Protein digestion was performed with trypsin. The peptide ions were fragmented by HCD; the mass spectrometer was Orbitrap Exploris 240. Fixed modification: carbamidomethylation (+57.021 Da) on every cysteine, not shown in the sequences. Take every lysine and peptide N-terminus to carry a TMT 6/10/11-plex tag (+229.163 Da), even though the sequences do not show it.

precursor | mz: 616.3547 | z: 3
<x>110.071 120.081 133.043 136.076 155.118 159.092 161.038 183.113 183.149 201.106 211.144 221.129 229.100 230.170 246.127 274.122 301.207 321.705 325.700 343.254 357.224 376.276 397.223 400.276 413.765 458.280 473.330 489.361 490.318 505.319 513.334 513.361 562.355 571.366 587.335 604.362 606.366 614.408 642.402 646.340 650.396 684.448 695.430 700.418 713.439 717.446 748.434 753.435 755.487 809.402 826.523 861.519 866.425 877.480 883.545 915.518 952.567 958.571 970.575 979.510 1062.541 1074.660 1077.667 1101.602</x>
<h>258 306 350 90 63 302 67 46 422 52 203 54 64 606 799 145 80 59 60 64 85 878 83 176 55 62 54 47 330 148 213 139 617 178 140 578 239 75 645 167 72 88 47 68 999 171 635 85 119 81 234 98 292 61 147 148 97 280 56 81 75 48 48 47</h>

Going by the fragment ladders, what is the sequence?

Neutral precursor mass: 1846.042 Da, from m/z 616.3547 at charge 3+.

y fragments, read from the C-terminus, starting with one water and one proton (19.018):
y1 376.276: +357.258 = K(+229.16)
y2 490.318: +114.042 = N
y3 604.362: +114.044 = N
y4 717.446: +113.084 = L/I
y5 877.480: +160.034 = C(+57.02)
The last y ion falls 969.57 short of MH+, which corresponds to residues left unassigned

Beginning at a proton (1.007), read the b ions from the N-terminus:
b1 301.207: +300.200 = A with the terminal +229.16
b2 400.276: +99.069 = V
b3 513.361: +113.085 = L/I
b4 642.402: +129.041 = E
b5 713.439: +71.037 = A
b6 826.523: +113.084 = L/I
b7 883.545: +57.022 = G
b8 970.575: +87.030 = S

The peptide matched here is AVLEALGSCLNNK; its mass is calculated as 1846.039 Da. The ladders do not distinguish L from I.

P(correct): 0.99
Marked peaks:
376.276 y(1)
490.318 y(2)
604.362 y(3)
717.446 y(4)
877.480 y(5)
301.207 b(1)
400.276 b(2)
513.361 b(3)
642.402 b(4)
713.439 b(5)
826.523 b(6)
883.545 b(7)
970.575 b(8)
587.335 y(3)-NH3
700.418 y(4)-NH3
695.430 b(5)-H2O
952.567 b(8)-H2O
614.408 a(4)
133.043 immonium C(cam)
230.170 cleaved tag